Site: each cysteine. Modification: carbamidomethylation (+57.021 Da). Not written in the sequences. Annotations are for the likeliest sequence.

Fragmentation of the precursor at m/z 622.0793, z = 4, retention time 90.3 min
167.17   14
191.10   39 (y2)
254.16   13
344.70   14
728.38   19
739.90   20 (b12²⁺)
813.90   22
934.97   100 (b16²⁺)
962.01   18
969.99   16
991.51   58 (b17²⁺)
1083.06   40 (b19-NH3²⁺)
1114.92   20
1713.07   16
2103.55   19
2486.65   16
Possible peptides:
  DKFIRLVGDRYDSSTDLVTITA [60%]
  anything else [40%]
Neutral mass: 2484.288 Da

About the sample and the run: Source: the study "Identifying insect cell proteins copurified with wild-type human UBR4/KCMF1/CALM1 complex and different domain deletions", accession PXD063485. The sample material stems from Trichoplusia ni. Recorded for this sample: strain: High Five cells; material: purified recombinant human UBR4/KCMF1/CALM1 complex with copurified insect proteins; extract: HisTrap affinity and size-exclusion purification. The digest was prepared with Asp-N. Tandem mass spectra were obtained on Orbitrap Exploris 480 by means of HCD fragmentation.